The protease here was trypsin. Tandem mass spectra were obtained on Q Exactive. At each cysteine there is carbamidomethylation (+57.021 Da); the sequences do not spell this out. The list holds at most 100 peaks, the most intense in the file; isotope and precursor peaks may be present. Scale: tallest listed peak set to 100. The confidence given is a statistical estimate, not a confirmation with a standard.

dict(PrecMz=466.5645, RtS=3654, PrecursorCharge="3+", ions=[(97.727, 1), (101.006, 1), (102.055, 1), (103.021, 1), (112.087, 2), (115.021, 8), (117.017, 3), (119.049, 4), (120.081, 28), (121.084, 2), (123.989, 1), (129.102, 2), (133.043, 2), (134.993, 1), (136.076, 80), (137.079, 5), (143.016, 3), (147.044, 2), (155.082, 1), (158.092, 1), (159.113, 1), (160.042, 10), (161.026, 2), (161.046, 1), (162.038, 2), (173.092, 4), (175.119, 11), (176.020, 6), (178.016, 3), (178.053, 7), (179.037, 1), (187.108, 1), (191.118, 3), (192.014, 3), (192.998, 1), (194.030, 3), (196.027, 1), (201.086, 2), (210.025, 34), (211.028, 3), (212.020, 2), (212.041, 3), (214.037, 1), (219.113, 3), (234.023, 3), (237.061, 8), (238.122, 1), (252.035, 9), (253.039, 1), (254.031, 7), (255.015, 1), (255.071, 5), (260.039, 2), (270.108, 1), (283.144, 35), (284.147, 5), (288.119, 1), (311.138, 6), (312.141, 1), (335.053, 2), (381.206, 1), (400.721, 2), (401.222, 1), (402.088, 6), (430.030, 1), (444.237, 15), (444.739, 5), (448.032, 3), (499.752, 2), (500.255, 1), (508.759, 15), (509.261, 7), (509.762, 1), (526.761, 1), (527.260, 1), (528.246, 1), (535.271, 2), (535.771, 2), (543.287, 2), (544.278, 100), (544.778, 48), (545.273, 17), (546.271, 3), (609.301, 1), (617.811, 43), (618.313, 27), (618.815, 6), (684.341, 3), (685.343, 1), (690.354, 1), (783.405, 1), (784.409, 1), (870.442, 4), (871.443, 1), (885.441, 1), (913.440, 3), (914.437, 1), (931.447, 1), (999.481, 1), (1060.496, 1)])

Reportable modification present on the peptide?
Negative.

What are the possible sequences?
YFAESVRPGSER [confident, 99%]

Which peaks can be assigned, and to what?
m/z 102.055: imm(E)
m/z 112.087: imm(R-NH3)
m/z 120.081: imm(F)
m/z 121.084: imm(F) 13C
m/z 136.076: imm(Y)
m/z 137.079: imm(Y) 13C
m/z 155.082: int PG
m/z 158.092: y1-NH3
m/z 159.113: int SV-CO
m/z 173.092: int AE-CO
m/z 175.119: y1
m/z 187.108: int SV
m/z 191.118: int FA-CO
m/z 201.086: int AE
m/z 219.113: int FA
m/z 270.108: int AES-H2O
m/z 283.144: a2
m/z 284.147: a2 13C
m/z 288.119: int AES
m/z 311.138: b2
m/z 312.141: b2 13C
m/z 400.721: y7^2
m/z 401.222: y7^2 13C
m/z 444.237: y8^2
m/z 444.739: y8^2 13C
m/z 499.752: y9-H2O^2
m/z 500.255: y9-H2O^2 13C
m/z 508.759: y9^2
m/z 509.261: y9^2 13C
m/z 509.762: y9^2 13C2
m/z 535.271: y10-H2O^2
m/z 535.771: y10-H2O^2 13C
m/z 544.278: y10^2
m/z 544.778: y10^2 13C
m/z 545.273: y5
m/z 546.271: y5 13C
m/z 609.301: y11-NH3^2
m/z 617.811: y11^2
m/z 618.313: y11^2 13C
m/z 618.815: y11^2 13C2
m/z 684.341: y6-NH3
m/z 685.343: y6-NH3 13C
m/z 783.405: y7-NH3
m/z 784.409: y7-NH3 13C
m/z 870.442: y8-NH3
m/z 871.443: y8-NH3 13C
m/z 999.481: y9-NH3